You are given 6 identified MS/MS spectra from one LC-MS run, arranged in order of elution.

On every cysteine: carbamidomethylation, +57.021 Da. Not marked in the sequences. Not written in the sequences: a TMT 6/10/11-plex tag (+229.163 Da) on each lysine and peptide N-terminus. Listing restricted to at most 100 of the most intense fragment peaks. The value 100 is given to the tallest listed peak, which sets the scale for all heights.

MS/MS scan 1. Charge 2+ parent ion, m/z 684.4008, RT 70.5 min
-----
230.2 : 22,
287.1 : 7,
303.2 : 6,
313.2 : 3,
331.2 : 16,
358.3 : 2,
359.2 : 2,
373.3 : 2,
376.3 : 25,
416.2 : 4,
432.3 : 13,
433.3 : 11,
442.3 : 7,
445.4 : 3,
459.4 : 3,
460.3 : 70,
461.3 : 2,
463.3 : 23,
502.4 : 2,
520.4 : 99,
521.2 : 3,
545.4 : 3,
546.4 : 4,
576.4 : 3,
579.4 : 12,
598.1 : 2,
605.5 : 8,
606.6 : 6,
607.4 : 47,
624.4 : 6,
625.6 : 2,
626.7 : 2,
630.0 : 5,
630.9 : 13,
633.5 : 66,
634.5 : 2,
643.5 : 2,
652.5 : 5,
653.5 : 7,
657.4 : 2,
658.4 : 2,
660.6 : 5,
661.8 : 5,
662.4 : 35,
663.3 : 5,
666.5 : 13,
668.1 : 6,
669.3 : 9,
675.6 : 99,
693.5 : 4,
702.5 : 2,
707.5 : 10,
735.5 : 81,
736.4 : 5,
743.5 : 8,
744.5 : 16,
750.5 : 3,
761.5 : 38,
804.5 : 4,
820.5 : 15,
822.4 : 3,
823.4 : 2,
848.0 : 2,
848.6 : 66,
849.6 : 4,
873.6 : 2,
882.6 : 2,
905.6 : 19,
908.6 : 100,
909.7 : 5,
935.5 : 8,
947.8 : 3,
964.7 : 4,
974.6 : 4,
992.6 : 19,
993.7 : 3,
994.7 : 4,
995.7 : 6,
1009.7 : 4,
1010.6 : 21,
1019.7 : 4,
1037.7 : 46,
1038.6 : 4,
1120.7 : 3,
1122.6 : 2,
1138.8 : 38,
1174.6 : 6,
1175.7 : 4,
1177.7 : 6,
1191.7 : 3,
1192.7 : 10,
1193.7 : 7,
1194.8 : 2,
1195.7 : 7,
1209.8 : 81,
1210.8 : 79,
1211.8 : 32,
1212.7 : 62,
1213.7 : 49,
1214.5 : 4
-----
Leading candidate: TEFQLGSK
Estimated confidence: 99%
Error: +0.6 ppm
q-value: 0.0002
Peak annotations: 303.2 [a1]; 331.2 [b1]; 358.3 [y1-H2O]; 376.3 [y1]; 432.3 [a2]; 442.3 [b2-H2O]; 445.4 [y2-H2O]; 460.3 [b2]; 461.3 [b2 M+1]; 463.3 [y2]; 502.4 [y3-H2O]; 520.4 [y3]; 521.2 [y3 M+1]; 579.4 [a3]; 607.4 [b3]; 633.5 [y4]; 634.5 [y4 M+1]; 675.6 [parent-H2O^2]; 707.5 [a4]; 735.5 [b4]; 736.4 [b4 M+1]; 743.5 [y5-H2O]; 744.5 [y5-NH3]; 761.5 [y5]; 820.5 [a5]; 848.6 [b5]; 849.6 [b5 M+1]; 905.6 [b6]; 908.6 [y6]; 909.7 [y6 M+1]; 974.6 [b7-H2O]; 992.6 [b7]; 993.7 [b7 M+1]; 1019.7 [y7-H2O]; 1037.7 [y7]; 1038.6 [y7 M+1]

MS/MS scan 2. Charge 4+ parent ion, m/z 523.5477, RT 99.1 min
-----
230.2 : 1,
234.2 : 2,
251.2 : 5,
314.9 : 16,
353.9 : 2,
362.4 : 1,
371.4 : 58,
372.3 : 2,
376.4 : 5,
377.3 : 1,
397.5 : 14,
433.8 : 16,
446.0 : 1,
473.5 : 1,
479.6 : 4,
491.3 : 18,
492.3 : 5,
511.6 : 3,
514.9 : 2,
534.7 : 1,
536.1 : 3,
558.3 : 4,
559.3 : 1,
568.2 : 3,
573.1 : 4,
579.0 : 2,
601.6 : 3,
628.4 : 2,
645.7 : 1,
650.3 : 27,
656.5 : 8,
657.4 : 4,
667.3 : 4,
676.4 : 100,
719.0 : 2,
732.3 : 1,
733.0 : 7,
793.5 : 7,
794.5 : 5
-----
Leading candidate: IALEHPMLTDIHDK
Estimated confidence: 99%
Error: +0.8 ppm
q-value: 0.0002
Peak annotations: 314.9 [y3^2]; 371.4 [y4^2]; 376.4 [y1]; 377.3 [y1 M+1]; 397.5 [b5^2]; 433.8 [y9^3]; 491.3 [y2]; 492.3 [y2 M+1]; 536.1 [y7^2]; 601.6 [y8^2]; 628.4 [y3]; 650.3 [y9^2]; 656.5 [b4]; 657.4 [b4 M+1]; 676.4 [b10^2]; 793.5 [b5]

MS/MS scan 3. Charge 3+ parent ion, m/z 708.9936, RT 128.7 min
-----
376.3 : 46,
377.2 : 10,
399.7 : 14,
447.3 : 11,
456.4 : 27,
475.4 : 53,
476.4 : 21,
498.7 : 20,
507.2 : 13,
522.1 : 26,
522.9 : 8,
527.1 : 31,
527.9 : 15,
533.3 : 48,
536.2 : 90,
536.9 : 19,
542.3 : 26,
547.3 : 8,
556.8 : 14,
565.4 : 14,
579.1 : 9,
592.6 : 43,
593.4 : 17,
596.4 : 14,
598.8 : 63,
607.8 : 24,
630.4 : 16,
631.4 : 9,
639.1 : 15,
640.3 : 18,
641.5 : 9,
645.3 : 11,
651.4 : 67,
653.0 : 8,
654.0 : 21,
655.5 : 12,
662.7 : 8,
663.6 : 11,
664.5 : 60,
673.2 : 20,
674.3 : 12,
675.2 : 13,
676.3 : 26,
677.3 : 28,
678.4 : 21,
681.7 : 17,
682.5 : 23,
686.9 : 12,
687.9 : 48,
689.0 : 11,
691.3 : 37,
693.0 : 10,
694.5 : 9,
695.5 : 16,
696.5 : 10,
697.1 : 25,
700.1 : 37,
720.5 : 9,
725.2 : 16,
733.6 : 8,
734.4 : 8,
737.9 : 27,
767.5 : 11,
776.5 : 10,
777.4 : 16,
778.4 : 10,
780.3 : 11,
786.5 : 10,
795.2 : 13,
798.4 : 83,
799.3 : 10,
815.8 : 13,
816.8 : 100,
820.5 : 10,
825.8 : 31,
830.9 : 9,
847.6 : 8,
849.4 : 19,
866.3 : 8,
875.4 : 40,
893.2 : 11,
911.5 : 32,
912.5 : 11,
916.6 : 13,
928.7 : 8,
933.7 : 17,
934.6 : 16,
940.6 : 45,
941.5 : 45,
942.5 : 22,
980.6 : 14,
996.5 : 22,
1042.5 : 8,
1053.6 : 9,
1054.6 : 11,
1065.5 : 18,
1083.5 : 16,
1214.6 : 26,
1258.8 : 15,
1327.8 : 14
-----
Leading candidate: MACGAEFSMIM[Oxidation]DCK
Estimated confidence: 99%
Error: +0.1 ppm
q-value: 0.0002
Peak annotations: 376.3 [y1]; 377.2 [y1 M+1]; 533.3 [b8-H2O^2]; 536.2 [y2]; 542.3 [b8^2]; 565.4 [y7^2]; 598.8 [b9-H2O^2]; 607.8 [b9^2]; 639.1 [y8^2]; 651.4 [y3]; 664.5 [b10^2]; 720.5 [b5]; 737.9 [b11^2]; 767.5 [y11^2]; 798.4 [y4]; 799.3 [y4 M+1]; 847.6 [y12^2]; 849.4 [b6]; 875.4 [b13^2]; 911.5 [y5]; 912.5 [y5 M+1]; 996.5 [b7]; 1042.5 [y6]; 1065.5 [b8-H2O]; 1083.5 [b8]; 1214.6 [b9]

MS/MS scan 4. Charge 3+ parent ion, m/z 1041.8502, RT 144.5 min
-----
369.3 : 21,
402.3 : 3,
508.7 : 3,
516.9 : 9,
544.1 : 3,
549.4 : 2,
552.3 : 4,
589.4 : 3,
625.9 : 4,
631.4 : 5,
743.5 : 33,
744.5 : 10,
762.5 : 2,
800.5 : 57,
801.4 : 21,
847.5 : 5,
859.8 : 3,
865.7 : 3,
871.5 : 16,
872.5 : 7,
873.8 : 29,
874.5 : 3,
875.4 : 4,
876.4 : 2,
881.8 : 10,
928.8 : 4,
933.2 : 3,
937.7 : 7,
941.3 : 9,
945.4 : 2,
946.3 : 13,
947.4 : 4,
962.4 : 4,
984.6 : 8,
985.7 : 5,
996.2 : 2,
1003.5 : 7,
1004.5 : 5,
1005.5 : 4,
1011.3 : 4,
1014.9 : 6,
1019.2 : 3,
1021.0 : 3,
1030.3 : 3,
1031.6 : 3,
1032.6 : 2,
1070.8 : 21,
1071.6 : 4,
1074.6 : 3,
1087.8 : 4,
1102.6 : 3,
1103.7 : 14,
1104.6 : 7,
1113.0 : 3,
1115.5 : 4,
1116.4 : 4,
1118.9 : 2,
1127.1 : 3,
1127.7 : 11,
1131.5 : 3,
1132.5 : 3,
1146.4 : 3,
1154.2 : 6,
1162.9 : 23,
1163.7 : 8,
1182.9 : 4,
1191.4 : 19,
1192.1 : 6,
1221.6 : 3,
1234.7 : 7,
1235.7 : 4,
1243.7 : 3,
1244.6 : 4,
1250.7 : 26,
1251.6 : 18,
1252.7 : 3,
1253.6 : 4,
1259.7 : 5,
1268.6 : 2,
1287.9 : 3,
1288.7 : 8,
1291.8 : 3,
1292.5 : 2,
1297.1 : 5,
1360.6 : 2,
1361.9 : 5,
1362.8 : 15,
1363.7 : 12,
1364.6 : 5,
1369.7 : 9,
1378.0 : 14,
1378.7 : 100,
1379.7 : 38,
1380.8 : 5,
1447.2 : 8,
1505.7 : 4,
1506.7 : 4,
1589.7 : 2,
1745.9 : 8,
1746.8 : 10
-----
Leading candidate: M[Oxidation]LQTQNAAFQPNQYQMLAGPGGYPPR
Estimated confidence: 99%
Error: +0.6 ppm
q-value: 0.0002
Peak annotations: 369.3 [y3]; 516.9 [b7^2]; 589.4 [y5]; 743.5 [y7]; 744.5 [y7 M+1]; 800.5 [y8]; 801.4 [y8 M+1]; 847.5 [b5]; 871.5 [y9]; 872.5 [y9 M+1]; 873.8 [y16^2]; 937.7 [y17^2]; 941.3 [b14^2]; 984.6 [y10]; 985.7 [y10 M+1]; 1070.8 [b16^2]; 1103.7 [b8]; 1104.6 [b8 M+1]; 1115.5 [y11]; 1162.9 [b18^2]; 1191.4 [b19^2]; 1243.7 [y12]; 1250.7 [b9]; 1251.6 [b9 M+1]; 1378.0 [b23^2]; 1378.7 [b10]; 1379.7 [b10 M+1]; 1745.9 [y16]; 1746.8 [y16 M+1]

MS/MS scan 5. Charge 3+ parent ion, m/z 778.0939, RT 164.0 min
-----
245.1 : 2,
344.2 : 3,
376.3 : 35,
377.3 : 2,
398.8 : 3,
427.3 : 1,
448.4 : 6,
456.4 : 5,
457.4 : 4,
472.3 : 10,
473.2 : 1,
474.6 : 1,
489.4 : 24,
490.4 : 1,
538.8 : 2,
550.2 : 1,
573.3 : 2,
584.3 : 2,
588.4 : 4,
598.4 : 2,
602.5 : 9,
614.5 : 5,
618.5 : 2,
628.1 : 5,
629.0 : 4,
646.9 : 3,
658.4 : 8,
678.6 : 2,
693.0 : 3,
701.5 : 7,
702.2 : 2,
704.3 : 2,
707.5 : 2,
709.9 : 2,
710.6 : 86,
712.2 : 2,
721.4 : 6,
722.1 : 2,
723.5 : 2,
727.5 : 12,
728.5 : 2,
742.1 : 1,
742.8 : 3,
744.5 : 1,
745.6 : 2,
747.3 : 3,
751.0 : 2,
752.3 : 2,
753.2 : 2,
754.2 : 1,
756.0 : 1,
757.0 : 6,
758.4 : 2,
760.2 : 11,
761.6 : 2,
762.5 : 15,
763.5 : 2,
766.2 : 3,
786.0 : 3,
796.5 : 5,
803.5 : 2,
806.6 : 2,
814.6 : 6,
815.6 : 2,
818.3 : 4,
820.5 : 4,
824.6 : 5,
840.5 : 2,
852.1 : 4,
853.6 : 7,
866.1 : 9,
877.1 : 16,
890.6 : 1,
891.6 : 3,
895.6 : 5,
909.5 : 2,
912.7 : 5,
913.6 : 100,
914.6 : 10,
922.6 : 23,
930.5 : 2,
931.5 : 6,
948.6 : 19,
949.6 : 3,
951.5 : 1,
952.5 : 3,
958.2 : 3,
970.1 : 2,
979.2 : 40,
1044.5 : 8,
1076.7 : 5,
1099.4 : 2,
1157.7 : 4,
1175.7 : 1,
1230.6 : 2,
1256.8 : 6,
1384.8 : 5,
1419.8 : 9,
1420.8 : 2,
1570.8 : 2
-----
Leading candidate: EGPTLSVPM[Oxidation]VQGECLLK
Estimated confidence: 99%
Error: +0.6 ppm
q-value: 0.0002
Peak annotations: 376.3 [y1]; 377.3 [y1 M+1]; 472.3 [y2-NH3]; 473.2 [y2-NH3 M+1]; 489.4 [y2]; 490.4 [y2 M+1]; 538.8 [y7^2]; 588.4 [y8^2]; 602.5 [y3]; 614.5 [b4]; 693.0 [b11^2]; 701.5 [y10-H2O^2]; 710.6 [y10^2]; 721.4 [b12^2]; 727.5 [b5]; 728.5 [b5 M+1]; 745.6 [y4-NH3]; 751.0 [y11-H2O^2]; 760.2 [y11^2]; 762.5 [y4]; 763.5 [y4 M+1]; 786.0 [b13^2]; 796.5 [b6-H2O]; 803.5 [y12^2]; 814.6 [b6]; 815.6 [b6 M+1]; 866.1 [b14^2]; 891.6 [y5]; 895.6 [b7-H2O]; 913.6 [b7]; 914.6 [b7 M+1]; 922.6 [b15^2]; 948.6 [y6]; 949.6 [y6 M+1]; 970.1 [b16-H2O^2]; 979.2 [b16^2]; 1076.7 [y7]; 1157.7 [b9]; 1256.8 [b10]; 1384.8 [b11]; 1419.8 [y10]; 1420.8 [y10 M+1]; 1570.8 [b13]

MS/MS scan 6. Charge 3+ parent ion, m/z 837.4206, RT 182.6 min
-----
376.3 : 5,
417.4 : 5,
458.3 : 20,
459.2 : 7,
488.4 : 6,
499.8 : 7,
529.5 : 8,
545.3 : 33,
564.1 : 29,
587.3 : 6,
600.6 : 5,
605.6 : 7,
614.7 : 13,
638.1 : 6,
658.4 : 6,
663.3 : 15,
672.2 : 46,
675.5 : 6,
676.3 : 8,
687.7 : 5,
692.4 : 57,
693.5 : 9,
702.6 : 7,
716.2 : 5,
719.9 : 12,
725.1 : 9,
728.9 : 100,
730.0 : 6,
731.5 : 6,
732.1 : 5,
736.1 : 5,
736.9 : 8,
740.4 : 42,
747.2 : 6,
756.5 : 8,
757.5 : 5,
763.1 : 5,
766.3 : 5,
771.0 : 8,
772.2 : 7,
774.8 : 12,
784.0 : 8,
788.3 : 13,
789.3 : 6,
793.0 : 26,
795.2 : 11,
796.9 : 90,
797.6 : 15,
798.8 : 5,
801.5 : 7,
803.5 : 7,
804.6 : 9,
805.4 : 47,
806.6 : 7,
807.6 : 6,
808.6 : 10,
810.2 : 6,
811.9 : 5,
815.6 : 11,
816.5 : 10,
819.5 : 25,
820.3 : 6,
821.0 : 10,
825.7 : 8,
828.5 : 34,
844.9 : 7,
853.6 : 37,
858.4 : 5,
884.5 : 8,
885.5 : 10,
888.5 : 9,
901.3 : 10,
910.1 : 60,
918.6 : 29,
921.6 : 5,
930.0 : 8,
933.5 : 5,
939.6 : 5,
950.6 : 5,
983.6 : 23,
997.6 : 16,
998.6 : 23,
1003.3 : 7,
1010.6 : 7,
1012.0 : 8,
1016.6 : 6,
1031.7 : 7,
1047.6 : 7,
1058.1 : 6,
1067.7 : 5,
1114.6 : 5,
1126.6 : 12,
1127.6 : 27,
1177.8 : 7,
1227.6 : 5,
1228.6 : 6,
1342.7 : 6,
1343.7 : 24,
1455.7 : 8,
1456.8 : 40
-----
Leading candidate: WLACQSM[Oxidation]DNQILIFGAQNR
Estimated confidence: 90%
Error: -0.4 ppm
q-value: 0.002
Peak annotations: 488.4 [y4]; 529.5 [b2]; 545.3 [y5]; 600.6 [b3]; 692.4 [y6]; 693.5 [y6 M+1]; 740.4 [b10^2]; 796.9 [b11^2]; 805.4 [y7]; 806.6 [y7 M+1]; 811.9 [y14^2]; 853.6 [b12^2]; 888.5 [b5]; 910.1 [b13^2]; 918.6 [y8]; 983.6 [b14^2]; 1012.0 [b15^2]; 1031.7 [y9]

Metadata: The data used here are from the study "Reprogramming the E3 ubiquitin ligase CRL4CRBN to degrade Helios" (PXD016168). Source organism: Homo sapiens. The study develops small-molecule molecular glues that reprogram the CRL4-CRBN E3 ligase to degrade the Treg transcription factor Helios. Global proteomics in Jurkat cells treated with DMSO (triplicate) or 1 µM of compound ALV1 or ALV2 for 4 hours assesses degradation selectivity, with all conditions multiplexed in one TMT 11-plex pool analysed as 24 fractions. Recorded for this sample: run type: fraction series; strain: Jurkat; material: cells; health: T-cell acute lymphoblastic leukemia cell line; time: 4 hours; tmt channels: vehicle (DMSO) x3, ALV1 1 µM, ALV2 1 µM; fraction: 15. Enzyme used for proteolysis: trypsin. Acquired on Orbitrap Fusion Lumos with CID. Fragment masses are of low resolution, good to about 0.5 m/z.